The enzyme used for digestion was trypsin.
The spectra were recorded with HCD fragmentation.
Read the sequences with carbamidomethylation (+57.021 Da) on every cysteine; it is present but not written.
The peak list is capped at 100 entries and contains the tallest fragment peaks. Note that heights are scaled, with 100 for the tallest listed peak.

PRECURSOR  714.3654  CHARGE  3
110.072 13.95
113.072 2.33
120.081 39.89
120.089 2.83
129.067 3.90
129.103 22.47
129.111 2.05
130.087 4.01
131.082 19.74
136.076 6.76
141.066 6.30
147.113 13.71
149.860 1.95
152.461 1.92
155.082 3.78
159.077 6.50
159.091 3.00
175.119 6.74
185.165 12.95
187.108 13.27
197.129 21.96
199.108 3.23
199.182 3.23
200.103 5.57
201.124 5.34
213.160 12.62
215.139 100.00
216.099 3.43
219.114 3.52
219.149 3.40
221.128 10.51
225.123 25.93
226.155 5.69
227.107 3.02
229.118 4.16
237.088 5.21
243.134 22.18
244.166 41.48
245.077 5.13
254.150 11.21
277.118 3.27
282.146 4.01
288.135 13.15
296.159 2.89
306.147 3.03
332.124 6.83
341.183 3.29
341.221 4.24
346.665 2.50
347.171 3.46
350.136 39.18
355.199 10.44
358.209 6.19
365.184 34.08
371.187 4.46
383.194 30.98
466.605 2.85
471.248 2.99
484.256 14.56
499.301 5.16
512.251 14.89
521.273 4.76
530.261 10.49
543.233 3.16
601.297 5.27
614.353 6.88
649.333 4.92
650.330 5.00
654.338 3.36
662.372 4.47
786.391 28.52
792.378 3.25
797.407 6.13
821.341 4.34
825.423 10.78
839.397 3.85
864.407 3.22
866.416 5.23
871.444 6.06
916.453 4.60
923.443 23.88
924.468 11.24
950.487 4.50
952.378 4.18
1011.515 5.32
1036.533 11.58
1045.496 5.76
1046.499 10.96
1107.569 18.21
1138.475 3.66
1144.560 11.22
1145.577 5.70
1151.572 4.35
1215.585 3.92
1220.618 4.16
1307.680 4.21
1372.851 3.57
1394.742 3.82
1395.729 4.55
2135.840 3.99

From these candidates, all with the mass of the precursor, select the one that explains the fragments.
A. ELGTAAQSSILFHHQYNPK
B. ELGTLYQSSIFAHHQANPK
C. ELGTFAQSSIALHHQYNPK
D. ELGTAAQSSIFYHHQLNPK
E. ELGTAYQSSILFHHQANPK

Choice C, ELGTFAQSSIALHHQYNPK. Matched b and y fragment ions: 8 for A, 4 for B, 12 for C, 5 for D and 4 for E.

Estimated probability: 99%
Explained peaks: imm(H) at 110.072; imm(F) at 120.081; y1-H2O+ at 129.103; y1-NH3+ at 130.087; internal-GT-CO at 131.082; imm(Y) at 136.076; internal-GT-H2O at 141.066; y1+ at 147.113; internal-GT at 159.077; internal-AQ at 200.103; internal-SI at 201.124; a2+ at 215.139; internal-QS at 216.099; internal-FA at 219.114; b2-H2O+ at 225.123; y2-H2O+ at 226.155; b2+ at 243.134; y2+ at 244.166; b3-H2O+ at 282.146; internal-GTF-H2O at 288.135; internal-GTF at 306.147; y3-NH3+ at 341.183; internal-FAQ at 347.171; y3+ at 358.209; b4-H2O+ at 383.194; y4+ at 521.273; b5-H2O+ at 530.261; internal-HQYN at 543.233; b6-H2O+ at 601.297; y5+ at 649.333; y6+ at 786.391; y14++ at 797.407; y7+ at 923.443; y8+ at 1036.533; y9+ at 1107.569; y11+ at 1307.680